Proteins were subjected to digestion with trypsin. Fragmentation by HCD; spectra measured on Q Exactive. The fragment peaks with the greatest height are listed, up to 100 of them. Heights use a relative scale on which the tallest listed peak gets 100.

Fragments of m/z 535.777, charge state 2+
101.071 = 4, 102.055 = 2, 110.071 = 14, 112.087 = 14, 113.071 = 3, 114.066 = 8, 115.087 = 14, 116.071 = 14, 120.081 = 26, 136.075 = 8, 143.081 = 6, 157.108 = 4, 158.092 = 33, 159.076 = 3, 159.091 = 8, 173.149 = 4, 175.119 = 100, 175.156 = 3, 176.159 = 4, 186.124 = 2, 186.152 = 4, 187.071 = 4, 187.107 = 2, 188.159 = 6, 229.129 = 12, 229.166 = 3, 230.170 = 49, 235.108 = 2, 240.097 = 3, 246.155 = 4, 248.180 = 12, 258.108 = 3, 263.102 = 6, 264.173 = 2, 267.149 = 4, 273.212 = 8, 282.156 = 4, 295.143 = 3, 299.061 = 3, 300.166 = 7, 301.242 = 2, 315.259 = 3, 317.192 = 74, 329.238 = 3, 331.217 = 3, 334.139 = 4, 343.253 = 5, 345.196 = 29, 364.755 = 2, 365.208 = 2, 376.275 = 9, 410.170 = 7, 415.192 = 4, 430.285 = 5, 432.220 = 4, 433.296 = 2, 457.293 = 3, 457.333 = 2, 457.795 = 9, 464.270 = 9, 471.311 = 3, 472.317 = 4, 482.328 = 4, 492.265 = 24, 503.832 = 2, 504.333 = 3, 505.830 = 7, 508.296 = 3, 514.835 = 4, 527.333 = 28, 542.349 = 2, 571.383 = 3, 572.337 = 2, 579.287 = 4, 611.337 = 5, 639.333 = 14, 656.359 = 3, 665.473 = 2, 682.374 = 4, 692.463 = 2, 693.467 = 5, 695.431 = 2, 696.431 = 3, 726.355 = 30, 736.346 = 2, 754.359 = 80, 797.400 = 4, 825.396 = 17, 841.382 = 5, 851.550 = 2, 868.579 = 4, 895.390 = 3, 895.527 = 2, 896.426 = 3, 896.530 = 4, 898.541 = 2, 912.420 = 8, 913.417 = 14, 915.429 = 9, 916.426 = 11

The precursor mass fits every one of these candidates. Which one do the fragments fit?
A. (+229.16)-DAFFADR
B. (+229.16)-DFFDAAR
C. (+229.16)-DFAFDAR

B, sequence (+229.16)-DFFDAAR.

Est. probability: 99%
Peak identities: 112.087 = R-NH3 immonium, 115.087 = AA-CO internal, 120.081 = F immonium, 143.081 = AA internal, 157.108 = y1-H2O+, 158.092 = y1-NH3+, 159.076 = DA-CO internal, 175.119 = y1+, 187.071 = DA internal, 229.129 = y2-NH3+, 230.170 = cleaved tag, 235.108 = FD-CO internal, 246.155 = y2+, 258.108 = DAA internal, 263.102 = FD internal, 267.149 = FF-CO internal, 295.143 = FF internal, 300.166 = y3-NH3+, 317.192 = y3+, 334.139 = FDA internal, 345.196 = b1+, 410.170 = FFD internal, 415.192 = y4-NH3+, 432.220 = y4+, 464.270 = a2+, 492.265 = b2+, 579.287 = y5+, 611.337 = a3+, 639.333 = b3+, 726.355 = y6+, 736.346 = b4-H2O+, 754.359 = b4+, 797.400 = a5+, 825.396 = b5+, 896.426 = b6+